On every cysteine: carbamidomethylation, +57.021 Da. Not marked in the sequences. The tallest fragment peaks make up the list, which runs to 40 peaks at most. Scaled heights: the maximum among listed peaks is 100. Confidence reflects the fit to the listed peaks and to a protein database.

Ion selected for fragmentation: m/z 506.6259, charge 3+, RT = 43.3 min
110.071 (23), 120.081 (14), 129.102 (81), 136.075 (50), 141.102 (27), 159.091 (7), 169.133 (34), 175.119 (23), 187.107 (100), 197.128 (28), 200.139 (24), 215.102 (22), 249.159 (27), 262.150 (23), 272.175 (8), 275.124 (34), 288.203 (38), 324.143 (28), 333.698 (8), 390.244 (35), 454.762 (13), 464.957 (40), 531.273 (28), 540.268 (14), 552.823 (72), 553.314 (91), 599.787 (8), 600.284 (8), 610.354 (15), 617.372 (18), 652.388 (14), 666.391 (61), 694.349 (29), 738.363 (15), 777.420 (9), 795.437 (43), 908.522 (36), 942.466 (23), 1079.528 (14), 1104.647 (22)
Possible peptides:
1. DVAKPVIELYKSR (confidence 99%)
Modified residues: none
Precursor error: -3.6 ppm
Intensity explained: 60%
Bond coverage: 9 of 12
Species: Homo sapiens
Precursor neutral mass: 1516.856 Da
Residues the ladder does not order: D1-V2, A3-K4, P5-V6
Fragment assignments: 136.08: immonium Y, 169.13: PV-28 internal, 175.12: y1, 187.11: a2, 197.13: PV internal, 200.14: AK internal, 215.10: b2, 262.15: y2, 333.70: y5^2, 390.24: y3, 454.76: y7^2, 552.82: y9^2, 553.31: y4, 610.35: b6, 652.39: y11^2, 666.39: y5, 777.42: y6-18, 795.44: y6, 908.52: y7, 1104.65: y9

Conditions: Taxonomy: Homo sapiens. The digestion used trypsin. MS2 fragmentation method: HCD.